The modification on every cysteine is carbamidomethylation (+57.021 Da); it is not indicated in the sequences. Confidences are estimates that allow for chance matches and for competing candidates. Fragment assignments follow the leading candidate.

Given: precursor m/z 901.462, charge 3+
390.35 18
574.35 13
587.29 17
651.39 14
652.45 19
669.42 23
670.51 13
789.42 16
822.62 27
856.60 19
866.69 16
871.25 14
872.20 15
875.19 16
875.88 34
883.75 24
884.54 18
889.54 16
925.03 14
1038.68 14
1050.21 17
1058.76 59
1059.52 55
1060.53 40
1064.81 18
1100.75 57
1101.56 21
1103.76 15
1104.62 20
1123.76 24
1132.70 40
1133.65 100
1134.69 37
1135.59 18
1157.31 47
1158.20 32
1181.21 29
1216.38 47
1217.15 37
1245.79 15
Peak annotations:
* 1058.76 = y21++
* 1100.75 = b22++
* 1157.31 = b23++
* 822.62 = y17++
* 1104.62 = y10
* 856.60 = b17-H2O++
* 390.35 = y3
* 587.29 = b5
* 789.42 = y7
* 872.20 = y18++
* 574.35 = y5
Leading candidate: NVMLEPYLVPGGGAAEMALSQALNEK (high, 90%)
Modifications: none | Elemental formula: C118H192N30O38S2 | Calculated mass: 2701.3455 Da | Backbone bonds with an ion: 8 of 25 | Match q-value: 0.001 | Observed mass: 2701.364 Da | Order not shown by the fragments: N1-E5, P6-L8, P10-E16, M17-L19, S20-Q21, N24-K26

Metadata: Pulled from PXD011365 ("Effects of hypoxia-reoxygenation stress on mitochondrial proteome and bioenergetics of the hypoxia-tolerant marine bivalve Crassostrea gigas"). This sample is of Magallana gigas origin. The sample was digested using trypsin. MS2 resolution: low (0.5 m/z tolerance).